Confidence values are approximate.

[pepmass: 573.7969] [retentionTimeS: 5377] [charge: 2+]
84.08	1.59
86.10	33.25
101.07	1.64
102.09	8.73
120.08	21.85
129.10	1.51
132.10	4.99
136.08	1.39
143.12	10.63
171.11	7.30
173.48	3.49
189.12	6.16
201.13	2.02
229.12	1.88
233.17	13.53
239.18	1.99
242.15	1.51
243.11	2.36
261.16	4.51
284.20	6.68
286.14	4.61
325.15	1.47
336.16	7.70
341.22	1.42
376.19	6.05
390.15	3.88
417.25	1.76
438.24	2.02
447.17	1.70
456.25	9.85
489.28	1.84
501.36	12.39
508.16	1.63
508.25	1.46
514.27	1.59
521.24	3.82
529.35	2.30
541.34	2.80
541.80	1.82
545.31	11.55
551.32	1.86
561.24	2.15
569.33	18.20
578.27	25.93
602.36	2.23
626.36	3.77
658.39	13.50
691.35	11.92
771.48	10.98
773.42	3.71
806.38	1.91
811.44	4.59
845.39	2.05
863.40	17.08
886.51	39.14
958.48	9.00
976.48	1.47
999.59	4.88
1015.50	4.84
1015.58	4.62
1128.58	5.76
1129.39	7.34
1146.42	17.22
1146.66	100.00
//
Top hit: GLLGDIGGQM(ox)GL (prob. 99%)
Chemical formula: C48H83N13O17S | Monoisotopic mass: 1145.5751 Da | Mass error: +3.6 ppm | Source protein: Acid-sensing ion channel 1 (ASIC1, P78348) | Species: Homo sapiens | Measured neutral mass: 1145.579 Da | Stretches of unproven order: G1-L2, G8-Q9
Interpreted peaks:
86.10: imm. L/I
101.07: imm. Q
132.10: y_1
143.12: a_2
171.11: b_2
189.12: y_2
243.11: int(GGQ)
284.20: b_3
286.14: int(LGD)
336.16: y_3
341.22: b_4
390.15: int(GGQM(ox))
438.24: b_5-H2O
456.25: b_5
514.27: y_6-CH4SO
521.24: y_5
541.34: a_6
541.80: p-CH4SO++
551.32: b_6-H2O
561.24: y_6-NH3
569.33: b_6
578.27: y_6
626.36: b_7
691.35: y_7
806.38: y_8
811.44: b_9
845.39: y_9-H2O
863.40: y_9
958.48: b_10
976.48: y_10
1015.50: b_11

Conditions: Sample from Homo sapiens. Protease digestion: not performed. Acquisition instrument: Orbitrap Fusion.